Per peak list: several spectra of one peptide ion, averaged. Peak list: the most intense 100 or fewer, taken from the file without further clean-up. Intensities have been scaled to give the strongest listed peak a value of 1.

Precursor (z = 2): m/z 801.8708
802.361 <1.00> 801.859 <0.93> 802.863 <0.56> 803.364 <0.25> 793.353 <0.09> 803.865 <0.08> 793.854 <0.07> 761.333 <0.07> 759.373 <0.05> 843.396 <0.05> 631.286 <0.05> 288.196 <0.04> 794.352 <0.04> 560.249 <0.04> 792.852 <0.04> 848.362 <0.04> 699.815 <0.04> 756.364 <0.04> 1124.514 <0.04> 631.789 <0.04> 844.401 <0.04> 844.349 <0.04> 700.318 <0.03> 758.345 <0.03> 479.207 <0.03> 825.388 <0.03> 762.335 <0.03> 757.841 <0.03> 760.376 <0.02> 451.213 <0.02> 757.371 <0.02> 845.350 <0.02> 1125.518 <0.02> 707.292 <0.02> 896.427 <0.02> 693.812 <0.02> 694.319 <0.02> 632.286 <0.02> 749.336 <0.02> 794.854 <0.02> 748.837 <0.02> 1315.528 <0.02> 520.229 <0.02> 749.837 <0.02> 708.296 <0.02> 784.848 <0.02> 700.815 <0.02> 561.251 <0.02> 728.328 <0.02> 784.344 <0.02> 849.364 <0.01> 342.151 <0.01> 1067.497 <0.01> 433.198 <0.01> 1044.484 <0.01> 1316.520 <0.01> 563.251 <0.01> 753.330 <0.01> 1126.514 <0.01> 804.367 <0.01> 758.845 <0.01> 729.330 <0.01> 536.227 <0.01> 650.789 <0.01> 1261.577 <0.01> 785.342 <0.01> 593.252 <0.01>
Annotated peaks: 288.196 -> y2+ +LR, 563.251 -> y4+ +C[+57.0215]D, 759.373 -> y6+ +PV, 896.427 -> y7+ +H, 1067.497 -> y9+ +GN, 1124.514 -> y10+ +G, 1261.577 -> y11+ +H, 631.286 -> y11++, 699.815 -> y12++ +H, 728.328 -> y13++ +G, 342.151 -> b3+ +FGH, 479.207 -> b4+ +H, 536.227 -> b5+ +G, 593.252 -> b6+ +G, 707.292 -> b7+ +N, 844.349 -> b8+ +H, 1315.528 -> b12+, 451.213 -> a4+, 792.852 -> prec-H2O++, 793.353 -> prec-NH3++, 801.859 -> prec++, 631.789 -> y11++ iso1, 632.286 -> y11++ iso2, 700.318 -> y12++ iso1, 700.815 -> y12++ iso2, 708.296 -> b7+ iso1, 760.376 -> y6+ iso1, 793.854 -> prec-NH3++ iso1, 794.352 -> prec-NH3++ iso2, 794.854 -> prec-NH3++ iso3, 802.361 -> prec++ iso1, 802.863 -> prec++ iso2, 803.364 -> prec++ iso3, 845.350 -> b8+ iso1, 1125.518 -> y10+ iso1, 1126.514 -> y10+ iso2, 1316.520 -> b12+ iso1
Rank 1: FGHHGGNHPVC[+57.0215]DLR
Confidence: very strong, 99%
Modifications: carbamidomethylation on C11
Chemical formula: C68H99N25O19S
Explained intensity: 83%
Order not shown by the fragments: P9-V10, C11-D12, L13-R14

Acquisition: The sample material stems from Zea mays. Fragmented using CID.